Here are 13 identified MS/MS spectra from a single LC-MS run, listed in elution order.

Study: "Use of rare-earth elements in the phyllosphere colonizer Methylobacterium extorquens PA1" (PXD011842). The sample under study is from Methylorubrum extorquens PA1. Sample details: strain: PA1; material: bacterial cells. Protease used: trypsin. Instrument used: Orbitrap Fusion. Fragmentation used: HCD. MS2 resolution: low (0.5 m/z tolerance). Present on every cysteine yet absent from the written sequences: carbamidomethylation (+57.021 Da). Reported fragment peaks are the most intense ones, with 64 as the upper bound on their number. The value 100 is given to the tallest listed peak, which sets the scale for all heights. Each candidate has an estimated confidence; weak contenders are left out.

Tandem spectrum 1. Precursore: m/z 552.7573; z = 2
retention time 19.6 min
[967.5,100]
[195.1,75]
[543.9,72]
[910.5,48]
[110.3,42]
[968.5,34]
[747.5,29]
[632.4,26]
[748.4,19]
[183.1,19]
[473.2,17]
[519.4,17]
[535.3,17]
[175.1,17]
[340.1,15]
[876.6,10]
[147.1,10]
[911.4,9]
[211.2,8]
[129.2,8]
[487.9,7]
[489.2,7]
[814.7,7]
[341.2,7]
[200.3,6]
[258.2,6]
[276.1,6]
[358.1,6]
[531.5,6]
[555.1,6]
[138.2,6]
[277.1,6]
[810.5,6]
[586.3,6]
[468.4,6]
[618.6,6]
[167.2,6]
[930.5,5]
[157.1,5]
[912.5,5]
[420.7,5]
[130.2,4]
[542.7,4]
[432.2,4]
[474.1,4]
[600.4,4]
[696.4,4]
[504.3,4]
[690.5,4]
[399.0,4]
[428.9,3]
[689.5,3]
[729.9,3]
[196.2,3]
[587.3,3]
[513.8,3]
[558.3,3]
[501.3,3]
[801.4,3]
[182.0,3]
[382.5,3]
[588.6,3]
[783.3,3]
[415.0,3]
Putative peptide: HGYDLSGAER
Estimated probability: 0.99
Calculated mass: 1103.4996 Da
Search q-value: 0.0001
Observed mass: 1103.500 Da
Marked peaks:
y(1)-H2O 157.1
a(2) 167.2
y(1) 175.1
b(2) 195.1
b(3)-H2O 340.1
y(4) 432.2
b(4) 473.2
b(4) isotope 474.1
y(5)-H2O 501.3
y(5) 519.4
precursor-H2O^2+ 543.9
a(5) 558.3
b(5) 586.3
y(6) 632.4
y(7) 747.5
b(8)-H2O 783.3
b(8) 801.4
y(8) 910.5
y(8) isotope 911.4
b(9) 930.5
y(9) 967.5
y(9) isotope 968.5

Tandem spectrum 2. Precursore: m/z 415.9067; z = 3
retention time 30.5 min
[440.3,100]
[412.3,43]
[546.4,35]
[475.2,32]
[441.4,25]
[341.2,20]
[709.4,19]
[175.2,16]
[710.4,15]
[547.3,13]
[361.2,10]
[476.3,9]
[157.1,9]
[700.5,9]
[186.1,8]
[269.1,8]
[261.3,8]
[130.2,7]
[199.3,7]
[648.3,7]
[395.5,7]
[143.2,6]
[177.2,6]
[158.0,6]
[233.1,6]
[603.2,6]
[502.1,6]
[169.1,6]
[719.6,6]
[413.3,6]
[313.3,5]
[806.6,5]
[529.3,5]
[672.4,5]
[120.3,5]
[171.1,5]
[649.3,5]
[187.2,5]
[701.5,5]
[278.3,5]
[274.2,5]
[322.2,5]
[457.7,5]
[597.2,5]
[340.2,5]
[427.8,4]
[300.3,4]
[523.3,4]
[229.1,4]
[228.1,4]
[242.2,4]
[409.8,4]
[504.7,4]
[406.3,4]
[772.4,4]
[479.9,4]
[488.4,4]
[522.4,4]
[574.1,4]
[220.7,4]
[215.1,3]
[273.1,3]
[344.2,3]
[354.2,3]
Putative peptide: RAIVPYANSVR
Estimated probability: 0.99
Calculated mass: 1244.6990 Da
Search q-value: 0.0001
Observed mass: 1244.698 Da
Marked peaks:
y(1)-H2O 157.1
y(1) 175.2
b(2) 228.1
y(2) 274.2
a(3) 313.3
b(3) 341.2
y(3) 361.2
a(4) 412.3
b(4) 440.3
b(4) isotope 441.4
y(4) 475.2
y(4) isotope 476.3
y(5) 546.4
y(5) isotope 547.3
b(6) 700.5
b(6) isotope 701.5
y(6) 709.4

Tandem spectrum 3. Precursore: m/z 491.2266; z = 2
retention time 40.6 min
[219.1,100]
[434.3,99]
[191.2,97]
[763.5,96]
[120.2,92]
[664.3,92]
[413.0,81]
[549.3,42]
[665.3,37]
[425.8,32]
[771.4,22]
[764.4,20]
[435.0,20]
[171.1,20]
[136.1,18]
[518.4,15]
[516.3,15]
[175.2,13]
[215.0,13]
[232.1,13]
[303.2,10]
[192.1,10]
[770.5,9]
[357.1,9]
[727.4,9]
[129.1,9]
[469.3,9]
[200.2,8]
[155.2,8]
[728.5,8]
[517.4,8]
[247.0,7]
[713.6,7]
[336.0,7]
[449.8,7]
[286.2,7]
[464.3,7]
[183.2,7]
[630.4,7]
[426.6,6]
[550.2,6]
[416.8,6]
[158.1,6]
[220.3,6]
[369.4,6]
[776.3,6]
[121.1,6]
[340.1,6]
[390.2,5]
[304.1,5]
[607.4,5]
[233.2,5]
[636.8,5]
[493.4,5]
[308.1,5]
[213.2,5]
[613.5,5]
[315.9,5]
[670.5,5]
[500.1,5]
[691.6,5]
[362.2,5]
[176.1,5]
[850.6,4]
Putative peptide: AFVDDMAGR
Estimated probability: 0.99
Calculated mass: 980.4386 Da
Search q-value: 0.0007
Source protein: Methionine--tRNA ligase (metG, A0AAX3WCV8)
Species: Methylorubrum extorquens
Observed mass: 980.439 Da
Marked peaks:
immonium F 120.2
y(1)-NH3 158.1
y(1) 175.2
a(2) 191.2
b(2) 219.1
y(2) 232.1
y(3)-NH3 286.2
y(3) 303.2
y(4) 434.3
y(5) 549.3
y(5) isotope 550.2
y(6) 664.3
y(6) isotope 665.3
y(7) 763.5
y(7) isotope 764.4

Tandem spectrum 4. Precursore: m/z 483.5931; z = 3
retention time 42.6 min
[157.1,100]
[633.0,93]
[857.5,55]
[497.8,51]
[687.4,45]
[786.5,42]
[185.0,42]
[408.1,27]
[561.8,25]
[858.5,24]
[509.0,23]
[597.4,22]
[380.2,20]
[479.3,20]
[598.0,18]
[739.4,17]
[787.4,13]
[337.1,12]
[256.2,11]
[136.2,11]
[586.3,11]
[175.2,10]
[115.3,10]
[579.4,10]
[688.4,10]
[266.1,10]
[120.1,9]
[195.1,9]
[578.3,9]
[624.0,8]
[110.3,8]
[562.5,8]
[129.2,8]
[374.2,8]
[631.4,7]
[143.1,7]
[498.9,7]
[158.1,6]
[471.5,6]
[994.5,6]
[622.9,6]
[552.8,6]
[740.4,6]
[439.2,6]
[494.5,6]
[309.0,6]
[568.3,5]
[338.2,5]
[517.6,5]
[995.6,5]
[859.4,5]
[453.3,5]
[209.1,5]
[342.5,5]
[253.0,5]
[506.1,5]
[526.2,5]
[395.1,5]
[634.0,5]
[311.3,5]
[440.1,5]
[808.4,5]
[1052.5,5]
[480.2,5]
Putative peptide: ALAAAGHAVTFTYR
Estimated probability: 0.99
Calculated mass: 1447.7572 Da
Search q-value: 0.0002
Observed mass: 1447.757 Da
Marked peaks:
immonium H 110.3
immonium F 120.1
immonium Y 136.2
y(1)-H2O or a(2) 157.1
y(1) 175.2
b(2) 185.0
b(3) 256.2
b(5)-H2O 380.2
y(3) 439.2
y(8)^2+ 497.8
y(9)^2+ 526.2
y(10)-H2O^2+ 552.8
y(10)^2+ 561.8
y(4)-H2O 568.3
y(4) 586.3
y(11)^2+ 597.4
y(12)-H2O^2+ 624.0
y(12)^2+ 633.0
y(5) 687.4
y(5) isotope 688.4
y(6) 786.5
y(6) isotope 787.4
y(7) 857.5
y(7) isotope 858.5
y(8) 994.5

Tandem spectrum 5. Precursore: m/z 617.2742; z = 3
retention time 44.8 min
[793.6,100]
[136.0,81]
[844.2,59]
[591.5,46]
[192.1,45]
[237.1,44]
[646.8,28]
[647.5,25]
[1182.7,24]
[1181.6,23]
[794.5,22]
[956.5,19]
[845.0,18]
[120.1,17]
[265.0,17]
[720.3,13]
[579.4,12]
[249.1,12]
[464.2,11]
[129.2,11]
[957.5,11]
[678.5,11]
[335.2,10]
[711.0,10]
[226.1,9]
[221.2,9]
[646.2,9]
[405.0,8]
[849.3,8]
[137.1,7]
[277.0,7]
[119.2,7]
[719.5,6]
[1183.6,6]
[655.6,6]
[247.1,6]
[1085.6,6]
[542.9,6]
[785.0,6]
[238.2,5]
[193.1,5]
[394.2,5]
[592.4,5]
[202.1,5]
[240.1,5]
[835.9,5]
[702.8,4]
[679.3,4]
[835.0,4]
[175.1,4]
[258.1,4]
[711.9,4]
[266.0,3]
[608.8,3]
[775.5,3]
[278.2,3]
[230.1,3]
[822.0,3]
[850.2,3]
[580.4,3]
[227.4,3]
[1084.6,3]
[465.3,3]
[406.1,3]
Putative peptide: YTFEQPKYDVDECR
Estimated probability: 0.99
Calculated mass: 1848.7989 Da
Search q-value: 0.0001
Source protein: DNA-directed RNA polymerase subunit beta (rpoB, A9W8N8)
Species: Methylorubrum extorquens
Observed mass: 1848.801 Da
Marked peaks:
immonium F 120.1
immonium Y 136.0
y(1) 175.1
a(2) 237.1
b(2)-H2O 247.1
b(2) 265.0
y(2) 335.2
b(3)-H2O 394.2
y(3) 464.2
y(3) isotope 465.3
y(8)^2+ 542.9
y(4) 579.4
y(4) isotope 580.4
y(9)^2+ 591.5
y(10)^2+ 655.6
y(5) 678.5
y(5) isotope 679.3
y(11)-H2O^2+ 711.0
y(6)-H2O 775.5
y(12)^2+ 793.6
y(13)-H2O^2+ 835.0
y(13)^2+ 844.2
y(7) 956.5
y(7) isotope 957.5
y(8) 1084.6
y(9) 1181.6

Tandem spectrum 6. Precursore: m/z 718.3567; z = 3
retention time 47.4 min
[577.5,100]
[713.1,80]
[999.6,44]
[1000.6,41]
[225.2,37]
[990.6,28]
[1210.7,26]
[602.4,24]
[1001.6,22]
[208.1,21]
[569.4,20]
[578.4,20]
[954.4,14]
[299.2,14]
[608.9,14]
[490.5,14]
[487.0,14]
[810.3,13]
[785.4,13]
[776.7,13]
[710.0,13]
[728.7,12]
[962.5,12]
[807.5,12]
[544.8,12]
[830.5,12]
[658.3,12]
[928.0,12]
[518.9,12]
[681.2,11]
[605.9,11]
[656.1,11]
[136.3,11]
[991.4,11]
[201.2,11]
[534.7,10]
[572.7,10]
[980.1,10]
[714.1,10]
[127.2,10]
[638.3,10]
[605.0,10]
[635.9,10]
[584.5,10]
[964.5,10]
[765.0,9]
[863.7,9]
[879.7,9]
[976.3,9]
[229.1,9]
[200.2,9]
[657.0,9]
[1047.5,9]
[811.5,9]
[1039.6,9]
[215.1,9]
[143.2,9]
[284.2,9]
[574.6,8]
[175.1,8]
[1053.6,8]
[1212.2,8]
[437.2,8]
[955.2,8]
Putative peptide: RGCEVIGVEPGRDYATFAR
Estimated probability: 0.90
Calculated mass: 2152.0484 Da
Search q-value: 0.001
Observed mass: 2152.048 Da
Marked peaks:
immonium Y 136.3
y(1) 175.1
y(10)^2+ 577.5
b(5) 602.4
b(12)^2+ 656.1
y(14)^2+ 776.7
b(15)^2+ 830.5
b(17)^2+ 954.4
y(8) 999.6

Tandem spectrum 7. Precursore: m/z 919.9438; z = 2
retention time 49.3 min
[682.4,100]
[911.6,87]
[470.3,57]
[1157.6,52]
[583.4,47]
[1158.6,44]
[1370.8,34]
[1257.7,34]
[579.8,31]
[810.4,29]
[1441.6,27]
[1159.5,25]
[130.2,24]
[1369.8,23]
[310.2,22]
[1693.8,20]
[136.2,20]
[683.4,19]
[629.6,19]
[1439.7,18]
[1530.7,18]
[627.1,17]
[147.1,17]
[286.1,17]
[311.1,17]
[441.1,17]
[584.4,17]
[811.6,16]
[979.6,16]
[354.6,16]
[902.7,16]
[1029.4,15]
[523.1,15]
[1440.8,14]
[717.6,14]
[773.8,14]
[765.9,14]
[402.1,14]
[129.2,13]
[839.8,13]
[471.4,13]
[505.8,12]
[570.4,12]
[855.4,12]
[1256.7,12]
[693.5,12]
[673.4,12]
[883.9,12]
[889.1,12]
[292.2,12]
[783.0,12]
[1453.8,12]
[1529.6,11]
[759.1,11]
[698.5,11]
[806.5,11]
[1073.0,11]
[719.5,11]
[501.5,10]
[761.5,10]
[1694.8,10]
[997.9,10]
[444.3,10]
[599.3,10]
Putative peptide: ERIPADCSVEVICYK
Estimated probability: 0.99
Calculated mass: 1837.8703 Da
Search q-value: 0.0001
Source protein: M20/M25/M40 family metallo-hydrolase (KEC54_04160, A0AAX3WHH0)
Species: Methylorubrum extorquens
Observed mass: 1837.873 Da
Marked peaks:
y(1)-H2O 129.2
y(1)-NH3 130.2
immonium Y 136.2
y(1) 147.1
b(2) 286.1
y(2)-H2O 292.2
y(2) 310.2
y(3) 470.3
y(3) isotope 471.4
y(9)^2+ or b(10)^2+ 579.8
y(4) 583.4
y(4) isotope 584.4
y(5) or b(6) 682.4
y(14)^2+ 855.4
y(9) 1157.6
y(9) isotope 1158.6
b(11) 1256.7
b(12) 1369.8

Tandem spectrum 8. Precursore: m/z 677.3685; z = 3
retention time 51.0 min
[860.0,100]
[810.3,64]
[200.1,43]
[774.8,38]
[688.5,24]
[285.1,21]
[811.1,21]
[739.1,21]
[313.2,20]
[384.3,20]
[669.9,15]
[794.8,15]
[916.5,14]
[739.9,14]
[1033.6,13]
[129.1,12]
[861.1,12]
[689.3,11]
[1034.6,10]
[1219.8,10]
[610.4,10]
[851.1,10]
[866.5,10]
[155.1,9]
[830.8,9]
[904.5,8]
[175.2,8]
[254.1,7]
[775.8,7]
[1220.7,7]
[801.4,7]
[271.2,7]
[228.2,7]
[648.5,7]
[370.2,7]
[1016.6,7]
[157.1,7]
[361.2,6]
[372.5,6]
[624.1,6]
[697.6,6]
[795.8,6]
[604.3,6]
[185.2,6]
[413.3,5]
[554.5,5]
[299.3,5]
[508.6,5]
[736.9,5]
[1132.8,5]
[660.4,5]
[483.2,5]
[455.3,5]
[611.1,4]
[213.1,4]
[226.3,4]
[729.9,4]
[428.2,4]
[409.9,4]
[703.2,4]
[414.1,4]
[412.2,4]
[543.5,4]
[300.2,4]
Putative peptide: GAAIVAATGVSVEQATKDSVR
Estimated probability: 0.99
Calculated mass: 2029.0804 Da
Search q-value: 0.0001
Observed mass: 2029.084 Da
Marked peaks:
b(2) 129.1
y(1) 175.2
b(3) 200.1
a(4) 285.1
b(4) 313.2
y(3) 361.2
a(5) 384.3
b(5) 412.2
b(6) 483.2
b(7) 554.5
y(5) 604.3
y(11)^2+ 610.4
y(13)^2+ 688.5
y(14)^2+ 739.1
y(15)^2+ 774.8
y(16)^2+ 810.3
y(8) 904.5
y(9)-NH3 1016.6
y(9) 1033.6
y(9) isotope 1034.6
y(11) 1219.8
y(11) isotope 1220.7

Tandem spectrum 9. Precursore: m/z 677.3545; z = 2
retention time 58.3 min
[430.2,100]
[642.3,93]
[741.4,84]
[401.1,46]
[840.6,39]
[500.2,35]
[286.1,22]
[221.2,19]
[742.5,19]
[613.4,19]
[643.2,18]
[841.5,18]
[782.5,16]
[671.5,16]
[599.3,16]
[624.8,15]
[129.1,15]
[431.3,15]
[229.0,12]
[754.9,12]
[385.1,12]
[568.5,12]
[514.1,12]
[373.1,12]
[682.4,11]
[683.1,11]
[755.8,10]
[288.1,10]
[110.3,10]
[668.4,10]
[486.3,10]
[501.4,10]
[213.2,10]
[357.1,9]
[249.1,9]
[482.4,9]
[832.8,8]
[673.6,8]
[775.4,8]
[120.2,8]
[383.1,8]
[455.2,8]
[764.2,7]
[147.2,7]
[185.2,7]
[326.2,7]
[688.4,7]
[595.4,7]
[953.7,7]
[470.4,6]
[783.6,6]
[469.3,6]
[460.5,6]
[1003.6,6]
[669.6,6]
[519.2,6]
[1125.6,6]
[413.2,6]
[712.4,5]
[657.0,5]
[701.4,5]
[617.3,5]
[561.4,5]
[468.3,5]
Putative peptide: IDGDLVVPDPASR
Estimated probability: 0.99
Calculated mass: 1352.6936 Da
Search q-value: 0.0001
Observed mass: 1352.694 Da
Marked peaks:
b(2) 229.0
b(3) 286.1
a(4) 373.1
b(4)-H2O 383.1
b(4) 401.1
y(4)-NH3 413.2
y(4) 430.2
y(4) isotope 431.3
y(9)-H2O^2+ 468.3
a(5) 486.3
b(5) 514.1
b(6)-H2O 595.4
b(6) 613.4
y(6) 642.3
y(6) isotope 643.2
precursor-H2O^2+ 668.4
b(7) 712.4
y(7) 741.4
y(7) isotope 742.5
y(8) 840.6
y(8) isotope 841.5
y(9) 953.7
b(10)-H2O 1003.6
y(11) 1125.6

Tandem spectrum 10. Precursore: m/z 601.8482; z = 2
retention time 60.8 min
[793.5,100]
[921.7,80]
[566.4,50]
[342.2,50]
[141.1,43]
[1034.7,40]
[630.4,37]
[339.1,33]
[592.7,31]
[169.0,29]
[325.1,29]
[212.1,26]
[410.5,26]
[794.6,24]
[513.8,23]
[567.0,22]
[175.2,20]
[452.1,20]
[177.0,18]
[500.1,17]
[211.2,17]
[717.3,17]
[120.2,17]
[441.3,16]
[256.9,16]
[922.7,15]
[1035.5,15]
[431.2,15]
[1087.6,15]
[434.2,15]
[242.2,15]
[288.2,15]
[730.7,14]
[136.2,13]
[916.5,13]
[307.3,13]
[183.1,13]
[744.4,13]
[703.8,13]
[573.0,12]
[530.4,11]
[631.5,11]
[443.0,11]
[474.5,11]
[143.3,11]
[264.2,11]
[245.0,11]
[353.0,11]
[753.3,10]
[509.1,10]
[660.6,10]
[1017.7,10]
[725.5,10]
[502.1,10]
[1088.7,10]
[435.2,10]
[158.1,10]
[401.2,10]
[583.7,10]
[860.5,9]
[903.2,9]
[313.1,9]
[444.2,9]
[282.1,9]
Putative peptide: APLQYTQLLR
Estimated probability: 0.99
Calculated mass: 1201.6819 Da
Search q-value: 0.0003
Observed mass: 1201.682 Da
Marked peaks:
immonium Y 136.2
a(2) 141.1
y(1)-NH3 158.1
b(2) 169.0
y(1) 175.2
b(3)-H2O 264.2
y(2) 288.2
y(3) 401.2
b(4) 410.5
y(9)^2+ 566.4
precursor-H2O^2+ 592.7
y(5) 630.4
y(5) isotope 631.5
y(6) 793.5
y(6) isotope 794.6
y(7) 921.7
y(7) isotope 922.7
y(8) 1034.7
y(8) isotope 1035.5

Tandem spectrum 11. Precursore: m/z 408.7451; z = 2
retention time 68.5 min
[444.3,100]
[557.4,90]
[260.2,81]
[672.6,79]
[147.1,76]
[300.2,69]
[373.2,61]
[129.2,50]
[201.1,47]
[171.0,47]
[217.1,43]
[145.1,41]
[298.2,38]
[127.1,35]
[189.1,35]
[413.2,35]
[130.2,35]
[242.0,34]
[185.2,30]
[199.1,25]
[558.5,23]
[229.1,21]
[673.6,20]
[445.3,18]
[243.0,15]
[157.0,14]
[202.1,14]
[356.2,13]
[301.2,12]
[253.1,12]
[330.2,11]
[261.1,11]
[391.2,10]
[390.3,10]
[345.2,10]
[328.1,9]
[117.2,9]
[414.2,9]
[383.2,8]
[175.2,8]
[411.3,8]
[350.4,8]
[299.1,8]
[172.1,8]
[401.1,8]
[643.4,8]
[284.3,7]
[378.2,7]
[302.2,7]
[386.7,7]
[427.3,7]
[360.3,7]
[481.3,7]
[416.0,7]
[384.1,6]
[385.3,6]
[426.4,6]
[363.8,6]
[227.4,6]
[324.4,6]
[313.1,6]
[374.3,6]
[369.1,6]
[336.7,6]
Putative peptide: KDEALLK
Estimated probability: 0.90
Calculated mass: 815.4753 Da
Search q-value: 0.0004
Source protein: Major capsid protein (TK0001_0211, A0A2N9AHI2)
Species: Methylorubrum extorquens
Observed mass: 815.476 Da
Marked peaks:
y(1)-H2O 129.2
y(1) 147.1
y(2) 260.2
a(3) 345.2
b(3)-NH3 or y(3)-NH3 356.2
b(3) 373.2
b(3) isotope 374.3
y(4) 444.3
y(4) isotope 445.3
b(5) 557.4
b(5) isotope 558.5

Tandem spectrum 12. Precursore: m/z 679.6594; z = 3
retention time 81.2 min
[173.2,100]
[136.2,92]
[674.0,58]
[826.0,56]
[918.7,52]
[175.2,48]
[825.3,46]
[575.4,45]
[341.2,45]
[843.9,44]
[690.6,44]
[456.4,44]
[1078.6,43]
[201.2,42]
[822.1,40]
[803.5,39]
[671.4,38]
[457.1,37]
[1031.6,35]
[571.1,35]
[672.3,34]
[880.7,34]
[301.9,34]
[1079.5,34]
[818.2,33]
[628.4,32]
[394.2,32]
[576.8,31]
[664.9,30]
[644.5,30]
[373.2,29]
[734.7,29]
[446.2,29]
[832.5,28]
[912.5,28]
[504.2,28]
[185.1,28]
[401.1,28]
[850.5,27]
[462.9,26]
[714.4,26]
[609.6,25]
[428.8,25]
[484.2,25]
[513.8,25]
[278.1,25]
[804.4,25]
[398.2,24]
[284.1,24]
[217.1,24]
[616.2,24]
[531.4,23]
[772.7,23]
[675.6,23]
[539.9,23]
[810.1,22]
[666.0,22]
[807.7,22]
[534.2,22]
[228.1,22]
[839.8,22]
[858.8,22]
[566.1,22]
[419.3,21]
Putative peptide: TVAMALDGTVCDLDDTIAR
Estimated probability: 0.90
Calculated mass: 2035.9554 Da
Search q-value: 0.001
Source protein: Threonine--tRNA ligase (thrS, A0A2N9AS65)
Species: Methylorubrum extorquens
Observed mass: 2035.956 Da
Marked peaks:
a(2) 173.2
y(1) 175.2
b(2) 201.2
y(9)^2+ 539.9
y(5) 575.4
precursor-H2O^3+ 674.0
y(6) 690.6
y(7) 803.5
y(7) isotope 804.4
y(15)^2+ 818.2
y(8) 918.7
y(9) 1078.6
y(9) isotope 1079.5

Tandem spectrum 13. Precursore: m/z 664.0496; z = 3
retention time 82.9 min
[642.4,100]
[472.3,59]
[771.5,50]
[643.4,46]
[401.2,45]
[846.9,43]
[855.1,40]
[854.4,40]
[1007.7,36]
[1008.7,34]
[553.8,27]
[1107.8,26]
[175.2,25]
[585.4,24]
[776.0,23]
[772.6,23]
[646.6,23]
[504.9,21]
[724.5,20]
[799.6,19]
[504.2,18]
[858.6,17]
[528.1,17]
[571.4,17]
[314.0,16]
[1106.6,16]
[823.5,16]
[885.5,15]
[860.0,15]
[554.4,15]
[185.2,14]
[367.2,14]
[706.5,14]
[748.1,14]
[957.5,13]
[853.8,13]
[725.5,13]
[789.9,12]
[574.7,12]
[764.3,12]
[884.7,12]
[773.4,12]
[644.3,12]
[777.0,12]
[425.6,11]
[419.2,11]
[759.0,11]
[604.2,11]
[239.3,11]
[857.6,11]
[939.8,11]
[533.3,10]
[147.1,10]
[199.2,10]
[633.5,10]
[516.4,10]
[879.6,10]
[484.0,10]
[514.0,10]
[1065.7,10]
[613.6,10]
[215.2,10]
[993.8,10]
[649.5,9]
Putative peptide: LGIPLREVEVLEGIAPER
Estimated probability: 0.99
Calculated mass: 1989.1259 Da
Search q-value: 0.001
Observed mass: 1989.127 Da
Marked peaks:
y(1) 175.2
y(3) 401.2
y(4) 472.3
y(5) 585.4
y(6) 642.4
y(6) isotope 643.4
y(7) 771.5
y(7) isotope 772.6
y(15)^2+ 854.4
b(9) 1007.7
b(10) 1106.6